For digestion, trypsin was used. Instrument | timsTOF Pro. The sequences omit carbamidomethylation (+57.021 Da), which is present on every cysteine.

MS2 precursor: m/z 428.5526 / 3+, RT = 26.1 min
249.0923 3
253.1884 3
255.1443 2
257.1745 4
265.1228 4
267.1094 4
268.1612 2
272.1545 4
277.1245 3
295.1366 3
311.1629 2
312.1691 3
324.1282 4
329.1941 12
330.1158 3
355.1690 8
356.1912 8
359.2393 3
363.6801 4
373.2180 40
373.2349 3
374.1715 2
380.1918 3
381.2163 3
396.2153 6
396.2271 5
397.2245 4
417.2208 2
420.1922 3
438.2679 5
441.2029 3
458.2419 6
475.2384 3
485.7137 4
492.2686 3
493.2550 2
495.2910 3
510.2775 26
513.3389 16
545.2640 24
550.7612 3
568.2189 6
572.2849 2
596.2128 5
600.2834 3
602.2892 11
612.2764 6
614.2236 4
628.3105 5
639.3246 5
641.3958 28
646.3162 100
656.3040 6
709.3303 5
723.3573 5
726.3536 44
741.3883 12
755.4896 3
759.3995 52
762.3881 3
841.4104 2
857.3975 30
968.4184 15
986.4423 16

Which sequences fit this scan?
* LALEMSEHPTR, 99%

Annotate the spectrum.
m/z 311.1629: y5-H2O++
m/z 355.1690: y6-NH3++
m/z 356.1912: y3-NH3
m/z 363.6801: y6++
m/z 373.2180: y3
m/z 420.1922: y7-H2O++
m/z 492.2686: y4-H2O
m/z 493.2550: y4-NH3
m/z 510.2775: y4
m/z 639.3246: y5
m/z 709.3303: y6-NH3
m/z 726.3536: y6
m/z 857.3975: y7
m/z 968.4184: y8-H2O
m/z 986.4423: y8

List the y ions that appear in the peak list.
y3, y4, y5, y6, y7 and y8.

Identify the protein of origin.
Magnesium and cobalt efflux protein corC-like protein (CCNA_00369, A0A0H3C5Q3), residues 47 to 57.

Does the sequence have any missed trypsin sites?
None were missed.